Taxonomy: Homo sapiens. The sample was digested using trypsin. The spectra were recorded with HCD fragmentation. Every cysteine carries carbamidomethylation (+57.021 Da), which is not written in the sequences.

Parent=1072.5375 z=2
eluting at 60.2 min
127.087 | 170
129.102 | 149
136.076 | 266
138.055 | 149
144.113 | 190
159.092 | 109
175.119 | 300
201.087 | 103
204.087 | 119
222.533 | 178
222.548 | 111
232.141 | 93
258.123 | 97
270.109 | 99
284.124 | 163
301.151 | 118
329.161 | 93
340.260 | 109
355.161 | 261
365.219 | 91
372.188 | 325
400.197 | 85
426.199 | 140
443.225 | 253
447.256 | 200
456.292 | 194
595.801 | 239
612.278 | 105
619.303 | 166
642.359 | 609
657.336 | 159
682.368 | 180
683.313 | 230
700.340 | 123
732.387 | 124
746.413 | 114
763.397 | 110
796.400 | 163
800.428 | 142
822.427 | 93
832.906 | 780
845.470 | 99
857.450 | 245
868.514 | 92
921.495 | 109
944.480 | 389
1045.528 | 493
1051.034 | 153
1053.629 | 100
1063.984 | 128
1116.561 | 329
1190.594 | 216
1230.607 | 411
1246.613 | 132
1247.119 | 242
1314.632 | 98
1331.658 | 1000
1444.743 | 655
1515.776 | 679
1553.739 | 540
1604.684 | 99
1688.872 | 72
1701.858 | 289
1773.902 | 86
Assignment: [Carbamyl]-KEAAWAITNATSGGTPEQIR
Match probability: 99%
PTMs: carbamylation on the N-terminus; Error: -2.5 ppm; Neutral mass: 2143.060 Da; Stretches of unproven order: K1-E2, G14-T15, P16-I19
Ions assigned:
| m/z | ion |
|---|---|
| 175.119 | y1 |
| 642.359 | y5 |
| 800.428 | y7 |
| 857.450 | y8 |
| 944.480 | y9 |
| 1045.528 | y10 |
| 1116.561 | y11 |
| 1230.607 | y12 |
| 1331.658 | y13 |
| 1444.743 | y14 |
| 1515.776 | y15 |
| 1701.858 | y16 |
| 301.151 | b2 |
| 372.188 | b3 |
| 443.225 | b4 |
| 700.340 | b6 |
| 1314.632 | y13-NH3 |
| 284.124 | b2-NH3 |
| 355.161 | b3-NH3 |
| 426.199 | b4-NH3 |
| 612.278 | b5-NH3 |
| 683.313 | b6-NH3 |
| 796.400 | b7-NH3 |
| 144.113 | a1 |
| 201.087 | int. EA |
| 258.123 | int. AW |
| 329.161 | int. AAW |
| 400.197 | int. AAWA |
| 159.092 | imm W |